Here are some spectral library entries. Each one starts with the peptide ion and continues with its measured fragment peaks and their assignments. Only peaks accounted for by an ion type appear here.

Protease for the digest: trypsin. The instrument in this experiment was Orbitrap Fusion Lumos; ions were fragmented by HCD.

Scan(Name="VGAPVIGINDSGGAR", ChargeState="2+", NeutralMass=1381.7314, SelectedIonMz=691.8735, peaks={129.1019: (8, "a2"), 157.0968: (13, "b2"), 169.0968: (3, "internal-AP"), 169.1332: (39, "internal-PV-CO"), 175.1186: (6, "y1"), 197.1281: (43, "internal-PV"), 226.1182: (4, "internal-GAP"), 228.1339: (7, "b3"), 268.1653: (6, "internal-APV"), 297.1918: (6, "a4"), 303.1772: (2, "y3"), 310.2121: (14, "internal-PVI"), 325.1868: (16, "b4"), 360.1982: (2, "y4"), 367.2336: (9, "internal-PVIG"), 381.2492: (2, "internal-APVI"), 396.2601: (9, "a5"), 424.2550: (15, "b5"), 447.2305: (19, "y5"), 480.2487: (9, "y10++"), 480.3174: (3, "internal-PVIGI"), 509.3441: (7, "a6"), 537.3389: (6, "b6"), 562.2573: (8, "y6"), 578.3091: (47, "y12++"), 594.3604: (2, "b7"), 613.8278: (4, "y13++"), 659.2755: (2, "y7-NH3"), 676.3000: (31, "y7"), 789.3837: (15, "y8"), 829.3809: (2, "y9-NH3"), 846.4048: (100, "y9"), 959.4882: (63, "y10"), 1058.5565: (9, "y11"), 1155.6079: (7, "y12")})
Estimated confidence: 99%

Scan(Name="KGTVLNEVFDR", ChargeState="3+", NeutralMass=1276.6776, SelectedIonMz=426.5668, peaks={87.0551: (4, "imm N"), 102.0546: (12, "imm E"), 120.0805: (42, "imm F"), 158.0921: (7, "y1-NH3"), 173.1280: (16, "internal-TV-CO"), 175.1185: (64, "y1"), 183.1124: (6, "internal-TV-H2O"), 186.1233: (7, "b2"), 201.1230: (10, "internal-TV"), 219.1104: (5, "y3++"), 226.0818: (5, "internal-NE-H2O"), 228.1336: (3, "internal-LN"), 229.1176: (3, "internal-EV"), 235.1071: (6, "internal-FD-CO"), 244.0922: (6, "internal-NE"), 263.1023: (7, "internal-FD"), 273.1188: (10, "y2-NH3"), 290.1453: (16, "y2"), 358.2444: (6, "a4"), 368.2285: (9, "b4-H2O"), 386.2391: (29, "b4"), 420.1870: (7, "y3-NH3"), 437.2134: (100, "y3"), 471.3281: (7, "a5"), 481.3123: (5, "b5-H2O"), 499.3230: (12, "b5"), 519.2523: (4, "y4-NH3"), 536.2817: (26, "y4"), 596.3392: (9, "b6-NH3"), 613.3649: (7, "b6"), 647.3113: (4, "y5-H2O"), 665.3243: (7, "y5"), 725.3809: (6, "b7-NH3"), 742.4073: (11, "b7")})
Estimated confidence: 98%

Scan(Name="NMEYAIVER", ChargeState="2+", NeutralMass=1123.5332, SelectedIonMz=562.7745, peaks={84.0441: (24, "imm E-H2O"), 86.0961: (87, "imm L/I"), 87.0550: (11, "a1"), 102.0546: (17, "imm E"), 104.0525: (18, "imm M"), 136.0753: (100, "imm Y"), 175.1186: (44, "y1"), 218.0954: (36, "a2"), 229.0637: (16, "b2-NH3"), 246.0903: (32, "b2"), 375.1332: (21, "b3"), 403.2295: (17, "y3"), 516.3132: (22, "y4"), 587.3506: (40, "y5"), 750.4135: (54, "y6"), 861.4454: (10, "y7-H2O"), 879.4564: (38, "y7")})
Estimated confidence: 99%

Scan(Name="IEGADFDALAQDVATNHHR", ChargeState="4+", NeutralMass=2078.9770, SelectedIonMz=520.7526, peaks={110.0709: (20, "imm H"), 120.0804: (63, "imm F"), 175.1185: (51, "y1"), 215.1384: (27, "a2"), 243.1334: (28, "b2"), 244.0925: (26, "internal-GAD"), 312.1773: (38, "y2"), 315.1296: (41, "internal-AQD"), 368.1856: (20, "y6++"), 417.7197: (25, "y7++"), 475.2331: (30, "y8++"), 486.2188: (22, "b5"), 530.2571: (28, "y9-H2O++"), 530.7506: (53, "y9-NH3++"), 539.2619: (21, "y9++"), 563.2789: (21, "y4"), 574.7808: (100, "y10++"), 631.3234: (19, "y11++"), 664.3268: (37, "y5"), 735.3636: (91, "y6"), 748.3152: (38, "b7"), 819.3519: (24, "b8"), 834.4312: (29, "y7"), 949.4585: (45, "y8")})
Estimated confidence: 99%

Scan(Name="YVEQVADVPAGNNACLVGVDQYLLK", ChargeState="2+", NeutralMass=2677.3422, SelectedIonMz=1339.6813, peaks={136.0753: (14, "imm Y"), 229.1178: (10, "internal-VE"), 235.1438: (28, "a2"), 240.0975: (23, "internal-EQ-H2O"), 258.1082: (29, "internal-EQ"), 263.1387: (44, "b2"), 286.1394: (19, "internal-VAD"), 339.1660: (34, "internal-VEQ-H2O"), 357.1767: (46, "internal-VEQ"), 373.2808: (13, "y3"), 392.1815: (23, "b3"), 414.1982: (19, "internal-QVAD"), 456.2452: (15, "internal-VEQV"), 502.2292: (11, "b4-H2O"), 520.2399: (69, "b4"), 536.3444: (12, "y4"), 591.3144: (19, "a5"), 602.2825: (15, "b5-NH3"), 619.3083: (63, "b5"), 664.4028: (19, "y5"), 690.3458: (24, "b6"), 718.3771: (11, "y13++"), 777.3815: (10, "a7"), 779.4299: (38, "y6"), 787.3625: (26, "b7-H2O"), 805.3729: (100, "b7"), 876.4456: (12, "a8"), 886.4307: (20, "b8-H2O"), 887.9621: (18, "y17++"), 904.4406: (68, "b8"), 935.5189: (94, "y8"), 1034.5872: (20, "y9"), 1147.6715: (12, "y10"), 1250.6814: (13, "y11"), 1774.9136: (88, "y17")})
Estimated confidence: 99%

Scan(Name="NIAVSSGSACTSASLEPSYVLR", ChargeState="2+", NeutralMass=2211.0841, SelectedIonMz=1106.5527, peaks={175.1183: (7, "y1"), 200.1387: (29, "a2"), 228.1336: (50, "b2"), 271.1753: (5, "a3"), 281.1600: (3, "b3-H2O"), 288.2021: (9, "y2"), 299.1707: (70, "b3"), 387.2706: (5, "y3"), 398.2390: (17, "b4"), 485.2707: (5, "b5"), 554.2928: (3, "b6-H2O"), 698.3423: (3, "b8-H2O"), 716.3511: (3, "b8"), 734.4185: (100, "y6"), 845.4456: (3, "y7-H2O"), 863.4595: (31, "y7"), 890.4056: (3, "b10"), 976.5439: (12, "y8"), 1063.5747: (24, "y9"), 1098.0397: (7, "precursor-NH3++"), 1134.6128: (13, "y10"), 1221.6384: (12, "y11"), 1322.6929: (13, "y12"), 1425.6993: (20, "y13"), 1496.7363: (8, "y14"), 1583.7710: (5, "y15"), 1640.7870: (7, "y16"), 1727.8149: (6, "y17"), 1814.8455: (9, "y18")})
Estimated confidence: 99%